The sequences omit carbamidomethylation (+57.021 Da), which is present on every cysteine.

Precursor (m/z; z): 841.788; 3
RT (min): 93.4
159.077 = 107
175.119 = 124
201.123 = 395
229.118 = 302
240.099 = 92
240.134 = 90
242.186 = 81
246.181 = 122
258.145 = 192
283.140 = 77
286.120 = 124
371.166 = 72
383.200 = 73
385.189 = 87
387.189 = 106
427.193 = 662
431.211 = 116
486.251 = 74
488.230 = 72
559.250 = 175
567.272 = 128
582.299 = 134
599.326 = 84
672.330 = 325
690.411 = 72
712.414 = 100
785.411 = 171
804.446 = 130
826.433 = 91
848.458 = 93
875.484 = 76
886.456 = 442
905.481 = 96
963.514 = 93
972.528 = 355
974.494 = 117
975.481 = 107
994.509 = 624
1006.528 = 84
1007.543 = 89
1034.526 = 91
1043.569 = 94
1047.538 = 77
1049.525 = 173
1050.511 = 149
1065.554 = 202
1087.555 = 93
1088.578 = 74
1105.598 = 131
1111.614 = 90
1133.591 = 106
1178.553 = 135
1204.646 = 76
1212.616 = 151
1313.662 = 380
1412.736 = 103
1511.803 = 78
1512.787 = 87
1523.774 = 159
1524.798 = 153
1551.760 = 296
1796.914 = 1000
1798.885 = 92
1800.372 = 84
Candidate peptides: unassigned
Precursor neutral mass: 2522.342 Da

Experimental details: Sample conditions: organism: Lepyronia quadrangularis; material: spermatostyles (pooled from several males); extract: SDS-PAGE gel slice, in-gel tryptic digest; fraction: gel slice 2. Peptides were produced with trypsin as the protease. Source instrument: Orbitrap Fusion Lumos.